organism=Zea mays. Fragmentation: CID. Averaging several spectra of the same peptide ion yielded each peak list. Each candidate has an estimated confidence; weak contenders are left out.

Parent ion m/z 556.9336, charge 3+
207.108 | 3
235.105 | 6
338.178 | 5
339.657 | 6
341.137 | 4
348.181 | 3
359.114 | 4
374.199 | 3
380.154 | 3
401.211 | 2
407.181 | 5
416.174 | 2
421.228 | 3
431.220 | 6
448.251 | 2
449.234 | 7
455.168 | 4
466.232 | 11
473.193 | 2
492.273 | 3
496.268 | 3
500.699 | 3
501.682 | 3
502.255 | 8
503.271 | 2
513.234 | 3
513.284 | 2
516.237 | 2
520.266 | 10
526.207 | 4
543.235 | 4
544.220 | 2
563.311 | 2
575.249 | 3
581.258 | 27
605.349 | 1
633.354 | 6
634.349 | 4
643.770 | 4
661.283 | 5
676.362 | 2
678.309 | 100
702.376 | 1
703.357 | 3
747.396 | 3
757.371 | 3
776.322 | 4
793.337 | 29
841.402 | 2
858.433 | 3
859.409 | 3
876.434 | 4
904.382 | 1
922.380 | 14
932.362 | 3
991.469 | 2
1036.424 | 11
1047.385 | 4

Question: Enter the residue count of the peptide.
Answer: The peptide has 14 residues.

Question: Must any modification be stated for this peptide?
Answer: No, none.

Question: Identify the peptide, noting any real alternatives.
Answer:
- AYITALNEDPDQYR - 99%

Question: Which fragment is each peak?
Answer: 338.178 y(2); 466.232 y(3); 581.258 y(4); 678.309 y(5); 339.657 y(5)^2; 793.337 y(6); 922.380 y(7); 1036.424 y(8); 575.249 y(9)^2; 661.283 y(11)^2; 235.105 b(2); 348.181 b(3); 449.234 b(4); 520.266 b(5); 633.354 b(6); 747.396 b(7); 876.434 b(8); 991.469 b(9); 776.322 y(6)-17; 904.382 y(7)-18; 431.220 b(4)-18; 502.255 b(5)-18; 858.433 b(8)-18; 859.409 b(8)-17; 207.108 a(2); 492.273 a(5); 605.349 a(6); 341.137 internal PDQ; 359.114 internal NED; 634.349 b(6) isotope

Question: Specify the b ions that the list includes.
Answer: b2, b3, b4, b5, b6, b7, b8 and b9.

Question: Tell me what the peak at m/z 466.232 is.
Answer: The annotation at m/z 466.232 is y(3), which stands for the last 3 residues (QYR), charge 1+.

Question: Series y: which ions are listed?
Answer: y2, y3, y4, y5, y6, y7, y8, y9 and y11.